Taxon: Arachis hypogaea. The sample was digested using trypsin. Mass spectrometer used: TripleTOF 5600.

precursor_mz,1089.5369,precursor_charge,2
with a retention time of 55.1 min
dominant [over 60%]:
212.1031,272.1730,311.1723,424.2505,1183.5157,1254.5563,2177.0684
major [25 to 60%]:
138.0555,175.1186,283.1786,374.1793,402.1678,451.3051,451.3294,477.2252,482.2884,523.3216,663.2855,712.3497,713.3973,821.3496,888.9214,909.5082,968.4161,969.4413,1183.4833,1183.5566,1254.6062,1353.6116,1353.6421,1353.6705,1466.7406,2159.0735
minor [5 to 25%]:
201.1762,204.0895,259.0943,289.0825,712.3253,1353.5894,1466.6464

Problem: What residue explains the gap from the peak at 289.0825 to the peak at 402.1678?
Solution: The two peaks differ by 113.0853; this matches leucine or isoleucine (L/I), residue mass 113.0841.

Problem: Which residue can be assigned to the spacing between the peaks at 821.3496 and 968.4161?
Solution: The spacing comes out at 147.0665. That corresponds to phenylalanine (F), residue mass 147.0684.

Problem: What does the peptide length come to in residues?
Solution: Peptide length = 21 residues.

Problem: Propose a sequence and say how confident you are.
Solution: (ac)-MDIPNVLVASQFSAGEGGGMR (90%)

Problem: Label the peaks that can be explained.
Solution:
175.1186	y1
289.0825	b2
311.1723	int(PNV)
374.1793	a3
402.1678	b3
424.2505	int(IPNV)
477.2252	y5
523.3216	int(PNVLV)
663.2855	y7
712.3253	b6
821.3496	y9
888.9214	y18(2+)
968.4161	y10
1183.5157	y12
1254.5563	y13
1353.6116	y14

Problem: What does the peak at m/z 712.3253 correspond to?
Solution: At m/z 712.3253 the ion is b6, which denotes the first 6 residues (MDIPNV), charge 1+.